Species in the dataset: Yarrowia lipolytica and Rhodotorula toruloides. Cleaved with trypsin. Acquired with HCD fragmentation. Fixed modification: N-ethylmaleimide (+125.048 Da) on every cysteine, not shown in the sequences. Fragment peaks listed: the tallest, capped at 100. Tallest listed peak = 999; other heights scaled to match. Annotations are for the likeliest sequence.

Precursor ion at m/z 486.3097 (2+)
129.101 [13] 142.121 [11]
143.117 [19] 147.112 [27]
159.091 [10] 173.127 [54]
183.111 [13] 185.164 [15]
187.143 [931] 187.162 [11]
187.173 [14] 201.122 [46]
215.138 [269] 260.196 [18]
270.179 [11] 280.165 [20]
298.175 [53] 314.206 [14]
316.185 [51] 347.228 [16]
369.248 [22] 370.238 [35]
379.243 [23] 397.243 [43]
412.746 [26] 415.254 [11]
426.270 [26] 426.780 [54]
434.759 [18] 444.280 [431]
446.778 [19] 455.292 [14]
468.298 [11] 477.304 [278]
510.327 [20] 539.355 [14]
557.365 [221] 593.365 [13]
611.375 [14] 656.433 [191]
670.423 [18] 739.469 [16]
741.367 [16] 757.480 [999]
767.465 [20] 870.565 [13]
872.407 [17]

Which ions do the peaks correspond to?
147.112 y1; 260.196 y2; 347.228 y3; 444.280 y4; 557.365 y5; 656.433 y6; 757.480 y7; 379.243 y7++; 870.565 y8; 215.138 b2; 316.185 b3; 415.254 b4; 129.101 y1-H2O; 426.270 y4-H2O; 539.355 y5-H2O; 270.179 y5-H2O++; 739.469 y7-H2O; 370.238 y7-H2O++; 426.780 y8-H2O++; 298.175 b3-H2O; 397.243 b4-H2O; 510.327 b5-H2O; 187.143 a2; 477.304 precursor-H2O++; 173.127 int(TV-CO); 183.111 int(TV-H2O); 201.122 int(TV); 314.206 int(LTV)

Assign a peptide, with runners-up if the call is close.
TLTVIPSLK
Estimated confidence: near certain, 99%

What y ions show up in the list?
y1, y2, y3, y4, y5, y6, y7 and y8.

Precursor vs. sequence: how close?
Taking 486.3104 as the calculated m/z, the error equals -1.5 ppm.

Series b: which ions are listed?
b2, b3 and b4.

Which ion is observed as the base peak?
The peak at m/z 757.480 belongs to y7, i.e. the last 7 residues (TVIPSLK), charge 1+.